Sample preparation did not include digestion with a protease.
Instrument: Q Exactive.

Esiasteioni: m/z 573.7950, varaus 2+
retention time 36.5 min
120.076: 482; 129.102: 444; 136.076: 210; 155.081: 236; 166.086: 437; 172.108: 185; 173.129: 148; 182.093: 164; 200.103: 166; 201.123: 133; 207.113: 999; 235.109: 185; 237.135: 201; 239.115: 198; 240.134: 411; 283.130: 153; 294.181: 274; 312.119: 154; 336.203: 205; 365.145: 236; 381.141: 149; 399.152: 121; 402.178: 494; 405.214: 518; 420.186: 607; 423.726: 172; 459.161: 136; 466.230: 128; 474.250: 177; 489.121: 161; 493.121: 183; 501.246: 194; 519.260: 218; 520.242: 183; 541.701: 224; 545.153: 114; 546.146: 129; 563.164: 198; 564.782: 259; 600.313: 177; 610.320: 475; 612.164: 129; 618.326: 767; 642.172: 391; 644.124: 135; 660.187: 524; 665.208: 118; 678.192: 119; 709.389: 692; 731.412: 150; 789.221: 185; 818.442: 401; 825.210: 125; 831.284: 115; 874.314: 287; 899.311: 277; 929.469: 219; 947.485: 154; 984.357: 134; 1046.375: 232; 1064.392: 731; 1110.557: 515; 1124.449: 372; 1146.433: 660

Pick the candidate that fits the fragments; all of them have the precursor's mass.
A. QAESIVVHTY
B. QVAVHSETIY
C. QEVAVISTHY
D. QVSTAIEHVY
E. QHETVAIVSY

QAESIVVHTY, listed as A.

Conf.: 99%
Explained peaks: 283.130 y2, 420.186 y3, 519.260 y4, 618.326 y5, 731.412 y6, 818.442 y7, 947.485 y8, 474.250 y8^2, 200.103 b2, 402.178 y3-H2O, 501.246 y4-H2O, 600.313 y5-H2O, 929.469 y8-H2O, 182.093 b2-H2O, 312.119 b3-NH3, 399.152 b4-NH3, 610.320 b6-H2O, 709.389 b7-H2O, 423.726 b8-H2O^2, 172.108 a2, 564.782 parent-H2O^2, 336.203 VVH internal, 136.076 imm(Y)